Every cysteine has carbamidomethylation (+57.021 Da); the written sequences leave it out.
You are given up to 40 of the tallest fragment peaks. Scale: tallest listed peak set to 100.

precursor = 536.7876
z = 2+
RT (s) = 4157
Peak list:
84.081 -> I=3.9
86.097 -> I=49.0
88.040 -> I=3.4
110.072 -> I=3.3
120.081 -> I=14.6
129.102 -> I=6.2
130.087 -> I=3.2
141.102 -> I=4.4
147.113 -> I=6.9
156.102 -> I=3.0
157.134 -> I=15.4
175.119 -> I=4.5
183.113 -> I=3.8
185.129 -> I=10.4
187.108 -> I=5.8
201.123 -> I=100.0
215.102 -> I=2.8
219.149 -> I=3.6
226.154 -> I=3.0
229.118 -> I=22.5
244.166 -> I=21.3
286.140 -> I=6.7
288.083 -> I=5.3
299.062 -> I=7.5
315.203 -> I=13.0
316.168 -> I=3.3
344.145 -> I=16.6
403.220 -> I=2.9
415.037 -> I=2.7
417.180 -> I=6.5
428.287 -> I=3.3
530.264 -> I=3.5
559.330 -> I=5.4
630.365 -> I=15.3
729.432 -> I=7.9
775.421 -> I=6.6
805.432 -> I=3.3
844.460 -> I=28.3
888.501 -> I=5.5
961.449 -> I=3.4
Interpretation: DIDVAMIAPK - 99%
PTMs: none
Calculated mass: 1071.5634 Da
Precursor error: -2.6 ppm
Bonds covered: 8 of 9
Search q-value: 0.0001
Precursor neutral mass: 1071.561 Da
Residues the ladder does not order: D1-I2
Fragment assignments: 84.081 [K-NH3 immonium], 86.097 [L/I immonium], 88.040 [a1], 129.102 [y1-H2O], 130.087 [y1-NH3], 147.113 [y1], 157.134 [int(IA-CO)], 185.129 [int(IA)], 187.108 [int(DV-CO)], 201.123 [a2], 215.102 [int(DV)], 226.154 [y2-H2O], 229.118 [b2], 244.166 [y2], 286.140 [int(DVA)], 315.203 [y3], 316.168 [int(AMI)], 344.145 [b3], 417.180 [int(DVAM)], 428.287 [y4], 559.330 [y5], 630.365 [y6], 729.432 [y7], 844.460 [y8]

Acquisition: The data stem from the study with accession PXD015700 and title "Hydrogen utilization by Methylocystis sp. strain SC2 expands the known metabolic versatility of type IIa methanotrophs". Sampled organism(s): Methylocystis hydrogenophila. Proteins were cut into peptides with trypsin. Instrument: Q Exactive.